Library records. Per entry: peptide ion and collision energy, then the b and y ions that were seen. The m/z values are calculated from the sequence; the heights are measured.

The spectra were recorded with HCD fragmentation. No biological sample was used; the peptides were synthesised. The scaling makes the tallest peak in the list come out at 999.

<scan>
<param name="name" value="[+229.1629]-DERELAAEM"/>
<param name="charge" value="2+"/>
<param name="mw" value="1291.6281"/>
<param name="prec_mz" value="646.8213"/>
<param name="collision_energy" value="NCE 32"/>
<x>150.058 279.101 345.197 350.138 380.195 436.737 472.256 474.240 507.775 572.296 630.341 759.383 819.403 872.468 943.505 948.445 1014.542 1143.584</x>
<ab>110 40 300 30 120 150 320 60 320 999 30 30 120 50 100 619 120 80</ab>
<assignment>"y1" "y2" "b1" "y3" "b4 2+" "b5 2+" "b6 2+" "b2" "b7 2+" "b8 2+" "b3" "b4" "y7" "b5" "b6" "y8" "b7" "b8"</assignment>
</scan>

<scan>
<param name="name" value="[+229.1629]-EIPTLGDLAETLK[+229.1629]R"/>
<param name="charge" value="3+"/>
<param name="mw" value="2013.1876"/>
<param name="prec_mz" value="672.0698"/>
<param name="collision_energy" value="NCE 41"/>
<x>175.119 266.692 323.234 359.213 373.758 472.297 473.798 530.340 532.377 569.350 587.853 616.364 645.461 670.397 672.906 723.430 746.509 771.956 783.481 828.498 840.503 875.551 920.545 946.588 955.530 1059.672 1068.614 1139.651 1174.699 1231.721 1268.694 1344.805 1445.853 1542.905</x>
<ab>250 10 20 999 180 579 40 509 20 40 20 40 20 200 60 60 70 440 40 60 30 50 30 70 220 60 20 10 20 90 10 40 30 60</ab>
<assignment>"y1" "y2 2+" "y3 2+" "b1" "y4 2+" "b2" "y6 2+" "y7 2+" "y2" "b3" "y8 2+" "y9 2+" "y3" "b4" "y10 2+" "y11 2+" "y4" "y12 2+" "b5" "y13 2+" "b6" "y5" "b13 2+" "y6" "b7" "y7" "b8" "b9" "y8" "y9" "b10" "y10" "y11" "y12"</assignment>
</scan>

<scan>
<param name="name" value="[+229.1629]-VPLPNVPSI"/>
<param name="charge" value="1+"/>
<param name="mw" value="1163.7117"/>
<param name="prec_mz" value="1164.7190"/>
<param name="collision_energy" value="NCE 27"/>
<x>316.187 329.239 415.255 426.291 539.375 626.351 636.428 739.435 750.471 836.488 849.540 946.592 1033.624</x>
<ab>100 330 30 40 649 360 10 20 200 689 999 20 40</ab>
<assignment>"y3" "b1" "y4" "b2" "b3" "y6" "b4" "y7" "b5" "y8" "b6" "b7" "b8"</assignment>
</scan>

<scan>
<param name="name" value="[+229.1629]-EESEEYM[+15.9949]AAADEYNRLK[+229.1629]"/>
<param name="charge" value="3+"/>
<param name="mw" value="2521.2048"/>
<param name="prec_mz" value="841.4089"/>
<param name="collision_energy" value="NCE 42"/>
<x>323.234 359.213 376.276 380.256 461.787 488.255 489.360 526.309 575.287 583.822 619.341 645.461 654.859 690.378 704.330 759.504 833.373 922.567 996.436 1051.610 1166.637 1237.674 1308.711 1379.748</x>
<ab>50 639 839 80 240 559 430 739 340 60 70 40 60 140 639 40 999 90 340 140 60 90 90 70</ab>
<assignment>"y3 2+" "b1" "y1" "y4 2+" "y5 2+" "b2" "y2" "y6 2+" "b3" "y7 2+" "y8 2+" "y3" "y9 2+" "y10 2+" "b4" "y4" "b5" "y5" "b6" "y6" "y7" "y8" "y9" "y10"</assignment>
</scan>

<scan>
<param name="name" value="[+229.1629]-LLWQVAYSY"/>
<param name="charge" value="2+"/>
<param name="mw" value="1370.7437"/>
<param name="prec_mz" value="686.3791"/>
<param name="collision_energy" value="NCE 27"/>
<x>182.081 269.113 343.254 432.177 456.338 503.214 642.418 770.476 869.545 940.582 1103.645 1190.677</x>
<ab>130 450 20 90 70 10 110 599 440 999 340 40</ab>
<assignment>"y1" "y2" "b1" "y3" "b2" "y4" "b3" "b4" "b5" "b6" "b7" "b8"</assignment>
</scan>

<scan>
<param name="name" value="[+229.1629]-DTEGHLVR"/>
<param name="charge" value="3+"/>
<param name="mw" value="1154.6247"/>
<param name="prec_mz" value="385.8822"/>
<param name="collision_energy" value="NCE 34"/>
<x>175.119 262.669 274.187 291.180 345.197 385.188 387.271 406.225 441.730 446.245 524.330 575.287 581.352 632.309 710.394 769.368 811.442</x>
<ab>360 430 370 220 539 140 999 50 10 360 170 280 210 619 60 30 20</ab>
<assignment>"y1" "y4 2+" "y2" "y5 2+" "b1" "b5 2+" "y3" "y7 2+" "b6 2+" "b2" "y4" "b3" "y5" "b4" "y6" "b5" "y7"</assignment>
</scan>

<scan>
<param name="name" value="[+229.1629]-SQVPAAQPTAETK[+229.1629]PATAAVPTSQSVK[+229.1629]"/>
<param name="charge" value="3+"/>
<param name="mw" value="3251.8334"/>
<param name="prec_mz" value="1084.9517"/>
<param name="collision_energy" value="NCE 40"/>
<x>317.202 376.276 445.261 475.344 544.329 562.376 641.382 659.382 690.435 712.419 777.467 783.456 878.514 884.504 911.515 922.056 968.549 972.580 975.567 1019.073 1037.101 1054.591 1072.620 1074.636 1090.110 1109.615 1139.644 1145.673 1171.670 1180.652 1216.710 1309.695 1317.758 1355.263 1388.795 1389.755 1410.743 1468.827 1485.847 1768.000</x>
<ab>220 330 999 110 669 170 30 20 60 160 100 180 40 110 250 20 30 30 729 20 10 40 20 80 50 30 20 70 60 40 50 40 40 20 20 10 20 30 170 10</ab>
<assignment>"b1" "y1" "b2" "y2" "b3" "y3" "b4" "y11 2+" "y4" "b5" "y5" "b6" "y6" "b13 2+" "b7" "y14 2+" "b15 2+" "y15 2+" "y7" "b16 2+" "y16 2+" "b17 2+" "y17 2+" "y8" "b18 2+" "b9" "b19 2+" "y9" "y19 2+" "b10" "y10" "b11" "y11" "y23 2+" "y12" "b24 2+" "b12" "y25 2+" "y13" "b13"</assignment>
</scan>

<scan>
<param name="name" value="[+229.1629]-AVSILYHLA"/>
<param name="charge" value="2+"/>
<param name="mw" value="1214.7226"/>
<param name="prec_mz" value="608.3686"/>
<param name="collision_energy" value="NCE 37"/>
<x>203.139 301.207 340.198 400.276 487.308 503.261 507.303 563.845 600.392 713.476 876.539</x>
<ab>40 50 140 90 190 20 160 20 539 999 769</ab>
<assignment>"y2" "b1" "y3" "b2" "b3" "y4" "b7 2+" "b8 2+" "b4" "b5" "b6"</assignment>
</scan>

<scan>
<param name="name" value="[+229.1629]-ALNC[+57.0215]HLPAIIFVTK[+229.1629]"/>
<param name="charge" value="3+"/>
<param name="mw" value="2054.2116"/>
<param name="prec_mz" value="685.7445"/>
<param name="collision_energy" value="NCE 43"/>
<x>301.207 376.276 413.216 414.291 469.758 477.323 518.284 528.334 553.803 576.392 610.345 688.365 723.460 825.424 836.544 938.508 949.628 1020.665 1117.718</x>
<ab>290 539 939 340 400 829 70 659 140 420 20 999 440 350 190 100 40 20 90</ab>
<assignment>"b1" "y1" "b5 2+" "b2" "b6 2+" "y2" "b7 2+" "b3" "b8 2+" "y3" "b9 2+" "b4" "y4" "b5" "y5" "b6" "y6" "y7" "y8"</assignment>
</scan>

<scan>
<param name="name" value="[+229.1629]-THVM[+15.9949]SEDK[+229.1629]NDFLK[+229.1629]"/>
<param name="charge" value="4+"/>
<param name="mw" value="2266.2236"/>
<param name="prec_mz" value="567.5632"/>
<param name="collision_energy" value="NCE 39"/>
<x>234.642 284.176 331.218 357.694 376.276 401.210 465.731 468.277 489.360 506.266 544.608 567.345 611.882 636.428 669.395 714.381 733.916 751.455 777.432 816.409 850.950 865.498</x>
<ab>210 190 160 170 420 30 10 999 310 10 70 290 160 230 150 10 70 70 280 20 30 60</ab>
<assignment>"b2 2+" "b3 2+" "b1" "b4 2+" "y1" "b5 2+" "b6 2+" "b2" "y2" "b9 3+" "b10 3+" "b3" "y6 2+" "y3" "y7 2+" "b4" "y8 2+" "y4" "y9 2+" "b10 2+" "y10 2+" "y5"</assignment>
</scan>

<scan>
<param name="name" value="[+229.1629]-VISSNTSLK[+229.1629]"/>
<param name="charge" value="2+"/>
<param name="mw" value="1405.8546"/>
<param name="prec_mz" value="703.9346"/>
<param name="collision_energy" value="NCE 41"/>
<x>329.239 376.276 442.323 489.360 529.355 576.392 616.387 677.440 730.430 791.482 831.477 878.514 918.509 965.547 1031.593 1078.631</x>
<ab>999 659 420 200 200 250 160 170 200 90 130 170 140 360 100 350</ab>
<assignment>"b1" "y1" "b2" "y2" "b3" "y3" "b4" "y4" "b5" "y5" "b6" "y6" "b7" "y7" "b8" "y8"</assignment>
</scan>

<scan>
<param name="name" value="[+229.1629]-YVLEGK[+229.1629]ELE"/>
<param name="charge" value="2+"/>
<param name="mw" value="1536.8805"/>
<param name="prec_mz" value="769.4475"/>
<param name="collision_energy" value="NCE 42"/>
<x>148.060 393.234 492.302 574.858 605.386 639.379 695.921 734.429 747.445 791.450 804.466 933.509 1046.593 1145.661</x>
<ab>10 999 659 90 280 140 40 250 80 90 300 150 150 70</ab>
<assignment>"y1" "b1" "b2" "b6 2+" "b3" "b7 2+" "b8 2+" "b4" "y4" "b5" "y5" "y6" "y7" "y8"</assignment>
</scan>

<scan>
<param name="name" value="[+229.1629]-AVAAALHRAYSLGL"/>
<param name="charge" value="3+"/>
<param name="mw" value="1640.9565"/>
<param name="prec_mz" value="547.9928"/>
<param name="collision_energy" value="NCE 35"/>
<x>132.102 189.123 301.207 400.276 471.313 510.319 542.350 545.838 613.387 627.369 670.885 671.385 726.471 727.427 755.938 779.441 916.500</x>
<ab>420 609 100 180 260 300 390 180 549 310 949 999 150 400 500 110 180</ab>
<assignment>"y1" "y2" "b1" "b2" "b3" "b8 2+" "b4" "b9 2+" "b5" "b10 2+" "b11 2+" "y13 2+" "b6" "b12 2+" "b13 2+" "y7" "y8"</assignment>
</scan>

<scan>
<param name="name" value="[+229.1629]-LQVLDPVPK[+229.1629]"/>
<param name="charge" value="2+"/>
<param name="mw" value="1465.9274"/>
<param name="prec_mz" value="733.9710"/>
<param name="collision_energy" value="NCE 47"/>
<x>343.254 376.276 471.313 473.328 570.381 572.397 669.450 683.465 798.492</x>
<ab>430 160 629 999 190 30 70 60 190</ab>
<assignment>"b1" "y1" "b2" "y2" "b3" "y3" "y4" "b4" "b5"</assignment>
</scan>